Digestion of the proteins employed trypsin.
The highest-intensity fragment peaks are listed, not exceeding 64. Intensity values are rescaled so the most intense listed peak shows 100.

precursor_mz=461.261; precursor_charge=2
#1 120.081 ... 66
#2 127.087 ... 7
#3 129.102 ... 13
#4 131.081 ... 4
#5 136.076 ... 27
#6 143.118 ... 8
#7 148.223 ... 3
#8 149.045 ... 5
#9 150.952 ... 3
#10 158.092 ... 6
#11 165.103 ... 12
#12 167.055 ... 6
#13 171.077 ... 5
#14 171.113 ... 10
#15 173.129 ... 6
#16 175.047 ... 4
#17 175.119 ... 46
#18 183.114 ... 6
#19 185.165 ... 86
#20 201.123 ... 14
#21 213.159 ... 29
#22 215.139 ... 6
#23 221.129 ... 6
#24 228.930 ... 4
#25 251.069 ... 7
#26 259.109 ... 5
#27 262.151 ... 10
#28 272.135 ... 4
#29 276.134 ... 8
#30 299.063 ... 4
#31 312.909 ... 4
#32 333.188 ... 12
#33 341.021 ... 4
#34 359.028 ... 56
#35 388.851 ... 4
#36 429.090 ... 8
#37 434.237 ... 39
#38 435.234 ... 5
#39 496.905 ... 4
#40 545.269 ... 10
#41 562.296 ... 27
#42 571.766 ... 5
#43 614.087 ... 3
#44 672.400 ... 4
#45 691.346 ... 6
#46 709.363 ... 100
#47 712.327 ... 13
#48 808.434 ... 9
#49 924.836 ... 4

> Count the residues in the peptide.
A total of 8 residues.

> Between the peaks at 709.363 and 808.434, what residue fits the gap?
The spacing of 99.071 matches valine (V), whose residue mass is 99.068.

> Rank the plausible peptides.
LVFQTGTR
Chance of being right: 0.99

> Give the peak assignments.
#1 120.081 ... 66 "imm F"
#2 127.087 ... 7 "unassigned"
#3 129.102 ... 13 "unassigned"
#4 131.081 ... 4 "unassigned"
#5 136.076 ... 27 "unassigned"
#6 143.118 ... 8 "unassigned"
#7 148.223 ... 3 "unassigned"
#8 149.045 ... 5 "unassigned"
#9 150.952 ... 3 "unassigned"
#10 158.092 ... 6 "y1-NH3"
#11 165.103 ... 12 "unassigned"
#12 167.055 ... 6 "unassigned"
#13 171.077 ... 5 "unassigned"
#14 171.113 ... 10 "unassigned"
#15 173.129 ... 6 "unassigned"
#16 175.047 ... 4 "unassigned"
#17 175.119 ... 46 "y1"
#18 183.114 ... 6 "unassigned"
#19 185.165 ... 86 "a2"
#20 201.123 ... 14 "unassigned"
#21 213.159 ... 29 "b2"
#22 215.139 ... 6 "unassigned"
#23 221.129 ... 6 "unassigned"
#24 228.930 ... 4 "unassigned"
#25 251.069 ... 7 "unassigned"
#26 259.109 ... 5 "unassigned"
#27 262.151 ... 10 "unassigned"
#28 272.135 ... 4 "unassigned"
#29 276.134 ... 8 "internal-FQ"
#30 299.063 ... 4 "unassigned"
#31 312.909 ... 4 "unassigned"
#32 333.188 ... 12 "y3"
#33 341.021 ... 4 "unassigned"
#34 359.028 ... 56 "unassigned"
#35 388.851 ... 4 "unassigned"
#36 429.090 ... 8 "unassigned"
#37 434.237 ... 39 "y4"
#38 435.234 ... 5 "unassigned"
#39 496.905 ... 4 "unassigned"
#40 545.269 ... 10 "y5-NH3"
#41 562.296 ... 27 "y5"
#42 571.766 ... 5 "unassigned"
#43 614.087 ... 3 "unassigned"
#44 672.400 ... 4 "unassigned"
#45 691.346 ... 6 "y6-H2O"
#46 709.363 ... 100 "y6"
#47 712.327 ... 13 "unassigned"
#48 808.434 ... 9 "y7"
#49 924.836 ... 4 "unassigned"

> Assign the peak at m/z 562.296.
The peak at m/z 562.296 is assigned to y5, which represents the last 5 residues (QTGTR), charge 1+.

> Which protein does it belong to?
Bms1-type G domain-containing protein (PTSG_01250, F2TZT2, Salpingoeca rosetta), residues 656 to 663.

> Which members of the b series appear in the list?
b2.